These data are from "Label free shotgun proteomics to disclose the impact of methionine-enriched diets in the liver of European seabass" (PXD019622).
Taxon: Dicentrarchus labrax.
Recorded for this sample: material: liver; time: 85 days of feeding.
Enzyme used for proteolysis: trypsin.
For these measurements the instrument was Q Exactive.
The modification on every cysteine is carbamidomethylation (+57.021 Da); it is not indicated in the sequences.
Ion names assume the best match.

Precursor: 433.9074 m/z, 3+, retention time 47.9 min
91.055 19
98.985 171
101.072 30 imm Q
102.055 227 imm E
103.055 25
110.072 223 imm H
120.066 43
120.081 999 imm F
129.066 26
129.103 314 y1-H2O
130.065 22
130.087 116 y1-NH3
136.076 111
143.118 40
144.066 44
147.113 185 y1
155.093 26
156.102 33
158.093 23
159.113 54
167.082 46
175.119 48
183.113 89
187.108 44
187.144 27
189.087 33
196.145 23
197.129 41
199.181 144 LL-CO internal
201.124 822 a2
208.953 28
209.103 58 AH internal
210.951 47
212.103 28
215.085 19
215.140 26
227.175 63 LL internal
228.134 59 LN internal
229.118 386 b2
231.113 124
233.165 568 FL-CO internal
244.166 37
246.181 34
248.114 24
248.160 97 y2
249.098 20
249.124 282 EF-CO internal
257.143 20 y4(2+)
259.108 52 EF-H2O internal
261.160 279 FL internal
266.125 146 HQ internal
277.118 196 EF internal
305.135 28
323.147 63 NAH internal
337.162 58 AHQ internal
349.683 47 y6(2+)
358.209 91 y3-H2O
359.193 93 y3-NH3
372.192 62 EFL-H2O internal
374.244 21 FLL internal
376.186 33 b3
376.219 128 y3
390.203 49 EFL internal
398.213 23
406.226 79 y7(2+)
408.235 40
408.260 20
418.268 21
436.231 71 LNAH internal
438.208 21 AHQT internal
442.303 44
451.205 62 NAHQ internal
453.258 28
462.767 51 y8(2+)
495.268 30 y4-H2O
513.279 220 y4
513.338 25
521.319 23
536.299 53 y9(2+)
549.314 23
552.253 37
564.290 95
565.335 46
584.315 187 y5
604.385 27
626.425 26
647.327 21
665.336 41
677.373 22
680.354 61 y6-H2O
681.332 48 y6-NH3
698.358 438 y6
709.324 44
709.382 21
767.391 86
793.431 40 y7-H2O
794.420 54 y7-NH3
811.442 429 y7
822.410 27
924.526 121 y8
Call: VEFLLNAHQTK (99%)
Chemical formula: C59H94N16O17
Mass error: +1.6 ppm
Explained intensity: 79%
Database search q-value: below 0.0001
Protein match: Collagen type VI alpha 6 chain (LOC127362922, A0A8P4GET1)
Position in protein: 481-491
Organism: Dicentrarchus labrax